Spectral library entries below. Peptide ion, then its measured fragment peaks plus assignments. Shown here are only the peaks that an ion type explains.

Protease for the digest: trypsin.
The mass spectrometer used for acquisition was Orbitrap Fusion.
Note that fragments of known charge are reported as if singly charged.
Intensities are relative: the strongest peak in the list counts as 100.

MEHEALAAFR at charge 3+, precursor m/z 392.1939
mz 102.055 intensity 13 <E immonium>
mz 104.053 intensity 15 <M immonium>
mz 110.072 intensity 72 <H immonium>
mz 120.081 intensity 100 <F immonium>
mz 158.092 intensity 9 <y1-NH3>
mz 175.119 intensity 52 <y1>
mz 305.163 intensity 10 <y2-NH3>
mz 322.187 intensity 33 <y2>
mz 396.152 intensity 6 <internal EHE>
mz 398.149 intensity 15 <b3>
mz 427.203 intensity 6 <b8(2+)>
mz 464.262 intensity 82 <y4>
mz 527.191 intensity 24 <b4>
mz 577.341 intensity 8 <y5>
mz 598.228 intensity 36 <b5>
mz 711.309 intensity 10 <b6>
mz 777.418 intensity 6 <y7>
Posterior probability: 90%
Next best: MEHEAIAAFR, 5%

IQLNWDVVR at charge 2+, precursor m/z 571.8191
mz 175.119 intensity 16 <y1>
mz 225.124 intensity 19 <b2-NH3>
mz 242.149 intensity 67 <b2>
mz 373.256 intensity 17 <y3>
mz 488.285 intensity 12 <y4>
mz 506.274 intensity 6 <y8-H2O(2+)>
mz 674.356 intensity 7 <y5>
mz 788.403 intensity 38 <y6>
mz 901.482 intensity 100 <y7>
mz 1012.522 intensity 7 <y8-NH3>
Posterior probability: 99%

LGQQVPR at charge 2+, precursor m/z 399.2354
mz 101.071 intensity 36 <Q immonium>
mz 175.119 intensity 95 <y1>
mz 255.145 intensity 18 <y2-NH3>
mz 272.172 intensity 94 <y2>
mz 299.168 intensity 12 <b3>
mz 371.242 intensity 23 <y3>
mz 499.299 intensity 25 <y4>
mz 627.355 intensity 13 <y5>
mz 684.381 intensity 100 <y6>
Posterior probability: 99%